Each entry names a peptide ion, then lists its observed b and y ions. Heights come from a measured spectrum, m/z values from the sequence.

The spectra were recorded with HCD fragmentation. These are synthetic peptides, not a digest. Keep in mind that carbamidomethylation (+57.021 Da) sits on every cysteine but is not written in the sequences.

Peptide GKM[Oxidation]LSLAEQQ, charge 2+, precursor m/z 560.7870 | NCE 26
147.0764 [100] [y1]
275.1350 [48] [y2]
404.1776 [12] [y3]
446.2432 [50] [b4]
475.2147 [19] [y4]
533.2752 [16] [b5]
646.3593 [33] [b6]
675.3308 [14] [y6]
717.3964 [41] [b7]
846.4390 [32] [b8]
974.4976 [53] [b9]

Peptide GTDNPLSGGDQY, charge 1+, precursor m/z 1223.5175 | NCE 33
159.0764 [4] [b2]
274.1034 [2] [b3]
310.1397 [11] [y2]
388.1463 [27] [b4]
425.1667 [3] [y3]
482.1881 [2] [y4]
485.1991 [25] [b5]
539.2096 [5] [y5]
598.2831 [33] [b6]
626.2416 [34] [y6]
685.3151 [35] [b7]
739.3257 [4] [y7]
742.3366 [12] [b8]
799.3581 [10] [b9]
836.3785 [100] [y8]
914.3850 [12] [b10]
950.4214 [5] [y9]
1042.4436 [7] [b11]

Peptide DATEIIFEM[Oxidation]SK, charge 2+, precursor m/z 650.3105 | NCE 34
147.1128 [18] [y1]
187.0713 [48] [b2]
234.1448 [16] [y2]
288.1190 [41] [b3]
381.1802 [38] [y3]
385.6913 [2] [y6²⁺]
417.1616 [50] [b4]
510.2228 [36] [y4]
530.2457 [17] [b5]
643.3297 [1] [b6]
657.2913 [100] [y5]
770.3753 [99] [y6]
883.4594 [50] [y7]
1012.5020 [18] [y8]
1113.5497 [4] [y9]

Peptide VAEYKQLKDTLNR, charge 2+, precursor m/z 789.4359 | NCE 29
171.1128 [35] [b2]
175.1190 [18] [y1]
289.1619 [9] [y2]
300.1554 [64] [b3]
402.2459 [6] [y3]
463.2187 [19] [b4]
494.2827 [4] [y8²⁺]
503.2936 [69] [y4]
558.3302 [35] [y9²⁺]
591.3137 [10] [b5]
618.3206 [42] [y5]
639.8619 [100] [y10²⁺]
704.3832 [51] [y11²⁺]
719.3723 [32] [b6]
739.9017 [53] [y12²⁺]
746.4155 [58] [y6]
832.4564 [25] [b7]
859.4996 [65] [y7]
960.5513 [6] [b8]
987.5582 [89] [y8]
1075.5782 [19] [b9]
1115.6531 [36] [y9]
1176.6259 [2] [b10]
1278.7164 [14] [y10]
1289.7100 [2] [b11]
1403.7529 [4] [b12]
1407.7590 [6] [y11]
1478.7961 [2] [y12]

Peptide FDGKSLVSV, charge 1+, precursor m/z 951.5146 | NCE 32
205.1183 [6] [y2]
263.1026 [19] [b2]
320.1241 [14] [b3]
448.2191 [42] [b4]
535.2511 [83] [b5]
632.3978 [4] [y6]
648.3351 [88] [b6]
689.4192 [17] [y7]
747.4036 [100] [b7]
834.4356 [15] [b8]

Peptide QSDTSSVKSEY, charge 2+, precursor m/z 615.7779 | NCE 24
182.0812 [100] [y1]
216.0979 [32] [b2]
311.1237 [9] [y2]
331.1248 [14] [b3]
398.1558 [21] [y3]
432.1725 [14] [b4]
450.7191 [7] [y8²⁺]
460.7196 [2] [b9²⁺]
508.2326 [15] [y9²⁺]
519.2045 [7] [b5]
525.2409 [76] [b10²⁺]
526.2507 [78] [y4]
551.7486 [3] [y10²⁺]
625.3192 [35] [y5]
705.3050 [10] [b7]
712.3512 [69] [y6]
799.3832 [66] [y7]
833.4000 [7] [b8]
900.4309 [23] [y8]
920.4319 [5] [b9]
1015.4578 [39] [y9]
1049.4746 [15] [b10]
1102.4899 [16] [y10]

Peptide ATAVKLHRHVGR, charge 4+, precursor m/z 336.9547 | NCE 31
173.0921 [17] [b2]
175.1190 [11] [y1]
232.1404 [4] [y2]
234.6375 [1] [y4²⁺]
292.1754 [1] [y7³⁺]
312.6881 [7] [y5²⁺]
331.2088 [3] [y3]
334.8738 [9] [y8³⁺]
367.8966 [15] [y9³⁺]
381.2175 [31] [y6²⁺]
391.5756 [15] [y10³⁺]
425.2582 [9] [y11³⁺]
437.7596 [66] [y7²⁺]
468.2677 [12] [y4]
501.8070 [100] [y8²⁺]
551.3412 [43] [y9²⁺]
586.8598 [8] [y10²⁺]

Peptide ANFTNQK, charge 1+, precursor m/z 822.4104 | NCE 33
147.1128 [9] [y1]
186.0873 [100] [b2]
275.1714 [41] [y2]
333.1557 [60] [b3]
389.2143 [91] [y3]
434.2034 [34] [b4]
490.2620 [72] [y4]
548.2463 [23] [b5]
637.3304 [43] [y5]
676.3049 [20] [b6]
751.3734 [15] [y6]

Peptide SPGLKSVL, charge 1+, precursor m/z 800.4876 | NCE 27
185.0921 [2] [b2]
242.1135 [11] [b3]
355.1976 [42] [b4]
446.2973 [35] [y4]
483.2926 [55] [b5]
559.3813 [7] [y5]
570.3246 [39] [b6]
616.4028 [17] [y6]
669.3930 [100] [b7]
713.4556 [8] [y7]

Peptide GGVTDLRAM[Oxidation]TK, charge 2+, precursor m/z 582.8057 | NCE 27
147.1128 [41] [y1]
214.1186 [70] [b3]
248.1605 [39] [y2]
315.1663 [48] [b4]
368.2127 [36] [y6²⁺]
425.7262 [67] [y7²⁺]
430.1932 [30] [b5]
459.2291 [11] [b9²⁺]
466.2330 [20] [y4]
476.2500 [100] [y8²⁺]
525.7842 [46] [y9²⁺]
543.2773 [12] [b6]
554.2950 [25] [y10²⁺]
622.3341 [26] [y5]
699.3784 [24] [b7]
735.4182 [65] [y6]
850.4451 [60] [y7]
917.4509 [42] [b9]
951.4928 [94] [y8]
1018.4986 [18] [b10]

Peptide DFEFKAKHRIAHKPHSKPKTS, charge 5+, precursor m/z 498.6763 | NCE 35
106.0499 [41] [y1]
207.0975 [68] [y2]
216.6263 [3] [y4²⁺]
263.1026 [67] [b2]
324.1898 [6] [y6²⁺]
335.1925 [5] [y3]
387.2051 [4] [b9³⁺]
392.1452 [17] [b3]
392.7192 [14] [y7²⁺]
432.2453 [79] [y4]
441.2456 [100] [y8²⁺]
444.2578 [9] [y12³⁺]
496.2916 [14] [y13³⁺]
505.2931 [23] [y9²⁺]
536.9634 [9] [b13³⁺]
541.9778 [44] [y14³⁺]
569.3143 [5] [b14³⁺]
573.8226 [8] [y10²⁺]
584.6761 [36] [y15³⁺]
608.3552 [94] [y16³⁺]
647.3723 [27] [y6]
651.0535 [59] [y17³⁺]
665.8831 [14] [y12²⁺]
700.0764 [18] [y18³⁺]
784.4312 [9] [y7]
881.4839 [21] [y8]